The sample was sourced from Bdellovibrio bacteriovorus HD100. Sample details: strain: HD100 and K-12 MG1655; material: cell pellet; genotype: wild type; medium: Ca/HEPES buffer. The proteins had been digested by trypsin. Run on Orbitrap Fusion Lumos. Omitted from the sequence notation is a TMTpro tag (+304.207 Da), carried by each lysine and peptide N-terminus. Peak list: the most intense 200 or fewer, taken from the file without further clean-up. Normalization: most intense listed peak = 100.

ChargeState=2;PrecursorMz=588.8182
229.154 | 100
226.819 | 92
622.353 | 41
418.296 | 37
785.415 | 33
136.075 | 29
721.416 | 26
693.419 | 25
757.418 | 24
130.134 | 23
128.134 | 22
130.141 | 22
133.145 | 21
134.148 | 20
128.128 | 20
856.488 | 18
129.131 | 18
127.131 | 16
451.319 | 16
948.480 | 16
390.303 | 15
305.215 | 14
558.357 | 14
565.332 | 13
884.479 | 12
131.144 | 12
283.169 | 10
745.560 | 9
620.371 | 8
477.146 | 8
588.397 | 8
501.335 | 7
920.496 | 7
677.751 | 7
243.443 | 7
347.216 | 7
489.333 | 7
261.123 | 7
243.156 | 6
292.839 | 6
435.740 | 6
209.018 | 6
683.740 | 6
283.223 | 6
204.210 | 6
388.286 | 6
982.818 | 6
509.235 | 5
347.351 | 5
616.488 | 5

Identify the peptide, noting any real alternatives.
LM(+15.99)GYYPI 0.90; alternatively LM(+15.99)GYYPL 0.05
The I/L forms fit the peaks equally well.

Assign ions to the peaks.
m/z 229.154: y2
m/z 418.296: b1
m/z 565.332: b2
m/z 622.353: b3
m/z 785.415: b4
m/z 948.480: b5
m/z 501.335: b2-CH4SO
m/z 558.357: b3-CH4SO
m/z 721.416: b4-CH4SO
m/z 884.479: b5-CH4SO
m/z 390.303: a1
m/z 757.418: a4
m/z 261.123: YP internal
m/z 136.075: imm(Y)
m/z 305.215: whole tag
m/z 127.131: tag reporter
m/z 128.128: tag reporter
m/z 128.134: tag reporter
m/z 129.131: tag reporter
m/z 130.134: tag reporter
m/z 130.141: tag reporter
m/z 131.144: tag reporter
m/z 133.145: tag reporter
m/z 134.148: tag reporter

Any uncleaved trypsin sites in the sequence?
No site was missed.